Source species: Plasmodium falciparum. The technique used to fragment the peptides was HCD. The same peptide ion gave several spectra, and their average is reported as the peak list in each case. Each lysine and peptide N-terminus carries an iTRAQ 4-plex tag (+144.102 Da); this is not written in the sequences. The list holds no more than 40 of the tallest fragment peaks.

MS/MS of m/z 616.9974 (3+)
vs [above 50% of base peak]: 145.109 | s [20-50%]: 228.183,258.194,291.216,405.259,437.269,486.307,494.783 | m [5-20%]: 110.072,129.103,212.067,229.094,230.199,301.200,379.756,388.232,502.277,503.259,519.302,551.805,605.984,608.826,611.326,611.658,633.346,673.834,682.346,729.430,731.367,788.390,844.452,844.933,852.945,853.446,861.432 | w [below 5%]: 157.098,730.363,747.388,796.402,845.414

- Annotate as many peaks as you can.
  291.216	y1 +K
405.259	y2 +N
519.302	y3 +N
633.346	y4 +N
747.388	y5 +N
861.432	y6 +N
682.346	y9^2+ +KDD
796.402	y11^2+ +LD
258.194	b1 +L
486.307	b3 +LD
379.756	b4^2+ +K
437.269	b5^2+ +D
494.783	b6^2+ +D
551.805	b7^2+ +N
608.826	b8^2+ +N
388.232	y2-NH3
502.277	y3-NH3
730.363	y5-NH3
673.834	y9-NH3^2+
230.199	a1
611.326	precursor-NH3^3+
229.094	internal NN
503.259	internal DKD
145.109	tag ion
611.658	precursor-NH3^3+ isotope

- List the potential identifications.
  LLDKDDNNNNNK - 0.99

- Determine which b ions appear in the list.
  b1, b3, b4, b5, b6, b7 and b8.

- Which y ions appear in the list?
  y1, y2, y3, y4, y5, y6, y9 and y11.